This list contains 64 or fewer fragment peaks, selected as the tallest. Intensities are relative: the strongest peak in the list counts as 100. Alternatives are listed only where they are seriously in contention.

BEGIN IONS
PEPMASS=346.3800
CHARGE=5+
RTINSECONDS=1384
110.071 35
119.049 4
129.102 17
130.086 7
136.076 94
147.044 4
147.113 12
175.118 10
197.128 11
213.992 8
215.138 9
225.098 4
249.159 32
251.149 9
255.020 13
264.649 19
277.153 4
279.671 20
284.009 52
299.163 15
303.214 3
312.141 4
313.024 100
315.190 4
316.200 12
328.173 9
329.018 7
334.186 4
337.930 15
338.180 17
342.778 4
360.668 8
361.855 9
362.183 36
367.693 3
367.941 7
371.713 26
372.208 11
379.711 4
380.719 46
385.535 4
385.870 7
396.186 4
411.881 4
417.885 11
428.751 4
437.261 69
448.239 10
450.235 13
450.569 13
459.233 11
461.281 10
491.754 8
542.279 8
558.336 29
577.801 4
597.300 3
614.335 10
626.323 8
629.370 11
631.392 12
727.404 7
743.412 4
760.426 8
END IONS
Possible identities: {"ELHPPATSHEAPGTKR": "90%"}
PTMs: none
Chemical formula: C74H118N24O24
Matched intensity: 30%
Bond coverage: 12 of 15
From protein: Leucine-rich repeat-containing protein 41 (LRRC41, Q15345)
Stretches of unproven order: E1-H3, G13-T14
Identified fragments: 175.118 -> y1; 303.214 -> y2; 461.281 -> y4; 558.336 -> y5; 279.671 -> y5++; 629.370 -> y6; 315.190 -> y6++; 379.711 -> y7++; 448.239 -> y8++; 299.163 -> y8+++; 491.754 -> y9++; 328.173 -> y9+++; 542.279 -> y10++; 361.855 -> y10+++; 577.801 -> y11++; 385.535 -> y11+++; 626.323 -> y12++; 417.885 -> y12+++; 450.235 -> y13+++; 362.183 -> b3-H2O; 459.233 -> b4-H2O; 215.138 -> a2; 342.778 -> parent-H2O^5; 110.071 -> imm(H); 450.569 -> y13+++ isotope

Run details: Organism of origin: Homo sapiens. Protease used: trypsin. How were the ions fragmented? By HCD.